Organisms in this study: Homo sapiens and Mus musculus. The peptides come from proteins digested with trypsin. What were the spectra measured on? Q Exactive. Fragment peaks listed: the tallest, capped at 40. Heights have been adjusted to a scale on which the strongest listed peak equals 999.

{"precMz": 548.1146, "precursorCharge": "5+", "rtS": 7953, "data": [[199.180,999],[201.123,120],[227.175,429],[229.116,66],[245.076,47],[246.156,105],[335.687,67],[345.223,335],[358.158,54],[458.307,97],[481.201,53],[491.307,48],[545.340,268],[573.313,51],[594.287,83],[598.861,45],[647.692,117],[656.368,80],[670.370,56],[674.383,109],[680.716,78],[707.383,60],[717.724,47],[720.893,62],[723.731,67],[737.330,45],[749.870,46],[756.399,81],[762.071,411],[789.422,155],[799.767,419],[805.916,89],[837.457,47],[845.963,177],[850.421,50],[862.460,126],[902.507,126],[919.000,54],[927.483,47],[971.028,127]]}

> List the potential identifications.
LLILDEVHLLHEDRGPVLESIVAR (prob. 0.99)

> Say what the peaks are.
246.156: y2, 345.223: y3, 458.307: y4, 545.340: y5, 674.383: y6, 598.861: y11 2+, 656.368: y12 2+, 720.893: y13 2+, 789.422: y14 2+, 845.963: y15 2+, 902.507: y16 2+, 971.028: y17 2+, 647.692: y17 3+, 680.716: y18 3+, 723.731: y19 3+, 762.071: y20 3+, 799.767: y21 3+, 837.457: y22 3+, 227.175: b2, 199.180: a2, 201.123: internal-SI, 229.116: internal-LD, 245.076: internal-DE, 358.158: internal-LDE, 481.201: internal-DEVH

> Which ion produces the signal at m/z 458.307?
The peak at m/z 458.307 belongs to y4, i.e. the last 4 residues (IVAR), charge 1+.